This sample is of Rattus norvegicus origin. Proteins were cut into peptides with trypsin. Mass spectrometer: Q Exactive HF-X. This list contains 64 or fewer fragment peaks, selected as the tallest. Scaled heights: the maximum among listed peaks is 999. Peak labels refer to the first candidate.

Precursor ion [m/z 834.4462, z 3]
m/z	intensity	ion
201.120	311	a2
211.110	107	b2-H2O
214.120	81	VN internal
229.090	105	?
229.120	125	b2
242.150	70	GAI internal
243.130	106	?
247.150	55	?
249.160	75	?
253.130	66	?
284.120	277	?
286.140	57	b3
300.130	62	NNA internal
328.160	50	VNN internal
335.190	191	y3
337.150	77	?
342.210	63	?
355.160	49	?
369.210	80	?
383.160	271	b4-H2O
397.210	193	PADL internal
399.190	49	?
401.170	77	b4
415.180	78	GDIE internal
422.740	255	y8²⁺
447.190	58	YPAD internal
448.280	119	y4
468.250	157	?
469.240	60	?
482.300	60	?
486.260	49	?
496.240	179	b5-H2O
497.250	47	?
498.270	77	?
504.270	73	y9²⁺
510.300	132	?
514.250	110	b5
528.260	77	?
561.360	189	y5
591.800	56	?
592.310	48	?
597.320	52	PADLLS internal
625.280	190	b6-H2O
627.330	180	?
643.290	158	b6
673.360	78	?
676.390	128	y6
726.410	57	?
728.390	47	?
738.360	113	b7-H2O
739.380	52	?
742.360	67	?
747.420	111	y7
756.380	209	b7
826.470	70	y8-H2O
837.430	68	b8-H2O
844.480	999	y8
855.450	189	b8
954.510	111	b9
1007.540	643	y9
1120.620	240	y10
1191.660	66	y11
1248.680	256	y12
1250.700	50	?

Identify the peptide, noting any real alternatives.
1) EVGDIEIVVNNAGAIYPADLLSTK (prob. 99%)

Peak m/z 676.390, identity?
What appears at m/z 676.390 is y6, namely the last 6 residues (DLLSTK), charge 1+.

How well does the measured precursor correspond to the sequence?
By calculation the m/z is 834.4426, which means an error of +4.3 ppm.